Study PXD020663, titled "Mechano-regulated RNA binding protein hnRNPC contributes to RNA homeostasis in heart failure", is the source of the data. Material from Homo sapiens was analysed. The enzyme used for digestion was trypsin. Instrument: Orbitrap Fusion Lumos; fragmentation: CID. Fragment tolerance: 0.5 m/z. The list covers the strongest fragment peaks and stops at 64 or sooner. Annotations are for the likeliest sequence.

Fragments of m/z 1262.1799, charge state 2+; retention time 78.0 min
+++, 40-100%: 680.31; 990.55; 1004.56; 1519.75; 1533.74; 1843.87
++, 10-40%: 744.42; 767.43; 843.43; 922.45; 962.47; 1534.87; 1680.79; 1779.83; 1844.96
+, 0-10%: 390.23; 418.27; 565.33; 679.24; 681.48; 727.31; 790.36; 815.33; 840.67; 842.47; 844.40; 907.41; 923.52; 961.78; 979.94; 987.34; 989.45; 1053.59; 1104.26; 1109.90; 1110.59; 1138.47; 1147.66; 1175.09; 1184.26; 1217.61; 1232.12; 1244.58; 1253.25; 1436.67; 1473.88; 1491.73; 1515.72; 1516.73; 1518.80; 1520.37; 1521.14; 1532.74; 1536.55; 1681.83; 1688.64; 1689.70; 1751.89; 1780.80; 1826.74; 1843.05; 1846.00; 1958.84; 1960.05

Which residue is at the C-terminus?
R, that is, arginine.

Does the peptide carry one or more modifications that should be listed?
Yes, the peptide carries a TMTpro tag on the N-terminus and a TMTpro tag on K7.

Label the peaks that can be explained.
1533.74 y11 | 1004.56 y9 | 1843.87 y13 | 990.55 b5 | 680.31 b3 | 1519.75 b7 | 1680.79 y12 | 843.43 b4 | 922.45 y13^2 | 1534.87 y11 iso1 | 744.42 y7 | 1779.83 b9 | 962.47 a5 | 1844.96 y13 iso1 | 767.43 y11^2 | 1958.84 y14 | 1681.83 y12 iso1 | 418.27 b1 | 1516.73 y11-NH3 | 1436.67 y10 | 1053.59 y15^2 | 815.33 a4 | 565.33 b2 | 1491.73 a7 | 987.34 y9-NH3 | 681.48 b3 iso1 | 844.40 b4 iso1 | 390.23 a1 | 1175.09 b15^2 | 1826.74 y13-NH3 | 1253.25 parent-H2O^2 | 979.94 y14^2 | 1780.80 b9 iso1 | 1515.72 y11-H2O

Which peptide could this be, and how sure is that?
1) (tmtpro)-LFDYFPK(tmtpro)PYPNSEAAR [99%]

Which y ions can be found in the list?
y7, y9, y10, y11, y12, y13, y14 and y15.

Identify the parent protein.
Cytochrome c1, heme protein, mitochondrial (CYC1, P08574), residues 171 to 186.

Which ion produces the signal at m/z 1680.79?
At m/z 1680.79 the ion is y12, which denotes the last 12 residues (FPKPYPNSEAAR), charge 1+.

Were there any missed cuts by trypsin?
None were missed.